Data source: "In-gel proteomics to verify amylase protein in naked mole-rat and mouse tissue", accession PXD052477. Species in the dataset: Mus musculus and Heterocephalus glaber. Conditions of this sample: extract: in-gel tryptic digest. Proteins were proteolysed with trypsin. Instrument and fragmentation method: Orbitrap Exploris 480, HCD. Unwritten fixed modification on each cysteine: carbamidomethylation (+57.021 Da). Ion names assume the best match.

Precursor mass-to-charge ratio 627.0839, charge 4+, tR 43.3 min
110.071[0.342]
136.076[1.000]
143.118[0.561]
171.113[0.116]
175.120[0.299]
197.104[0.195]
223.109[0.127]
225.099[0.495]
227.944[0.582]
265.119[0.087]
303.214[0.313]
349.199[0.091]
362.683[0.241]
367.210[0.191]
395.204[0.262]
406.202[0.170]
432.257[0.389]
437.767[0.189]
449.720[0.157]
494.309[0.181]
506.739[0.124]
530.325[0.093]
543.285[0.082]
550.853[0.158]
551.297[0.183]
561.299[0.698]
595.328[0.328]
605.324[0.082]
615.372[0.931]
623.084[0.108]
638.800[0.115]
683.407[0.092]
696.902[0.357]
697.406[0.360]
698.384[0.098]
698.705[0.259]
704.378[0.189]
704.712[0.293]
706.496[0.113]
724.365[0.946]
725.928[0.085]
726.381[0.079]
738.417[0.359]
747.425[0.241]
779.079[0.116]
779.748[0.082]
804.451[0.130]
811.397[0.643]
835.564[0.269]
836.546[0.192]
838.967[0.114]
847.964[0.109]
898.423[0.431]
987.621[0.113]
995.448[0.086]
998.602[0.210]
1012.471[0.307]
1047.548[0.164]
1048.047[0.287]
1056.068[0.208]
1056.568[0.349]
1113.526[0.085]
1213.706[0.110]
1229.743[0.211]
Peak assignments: 175.12 [y1]; 303.21 [y2]; 432.26 [y3]; 561.30 [y4]; 724.37 [y5]; 362.68 [y5++]; 811.40 [y6]; 406.20 [y6++]; 898.42 [y7]; 449.72 [y7++]; 1012.47 [y8]; 506.74 [y8++]; 1113.53 [y9]; 638.80 [y10++]; 1056.07 [y17++]; 704.38 [y17+++]; 779.08 [y19+++]; 171.11 [b2]; 395.20 [b4]; 437.77 [b8++]; 987.62 [b9]; 494.31 [b9++]; 550.85 [b10++]; 1229.74 [b11]; 615.37 [b11++]; 696.90 [b12++]; 747.43 [b13++]; 804.45 [b14++]; 847.96 [b15++]; 543.29 [y4-H2O]; 995.45 [y8-NH3]; 1047.55 [y17-NH3++]; 738.42 [b13-H2O++]; 838.97 [b15-H2O++]; 143.12 [a2]; 367.21 [a4]; 197.10 [internal SH-CO]; 225.10 [internal SH]; 265.12 [internal YT]; 706.50 [internal PIRLIL]; 110.07 [immonium H]; 136.08 [immonium Y]; 697.41 [b12++ M+1]; 704.71 [y17+++ M+1]; 1048.05 [y17-NH3++ M+1]; 1056.57 [y17++ M+1]
Sequence: GISHPIRLILEYTNSSYEEKR
Confidence: near certain, 99%
Not ruled out: none close
PTMs: none | Calculated monoisotopic mass: 2504.3023 Da | Error: +1.7 ppm | Bond coverage: 15 of 20 | Source protein: Glutathione S-transferase (LOC101705794, A0AAX6PK27) | Organism: Heterocephalus glaber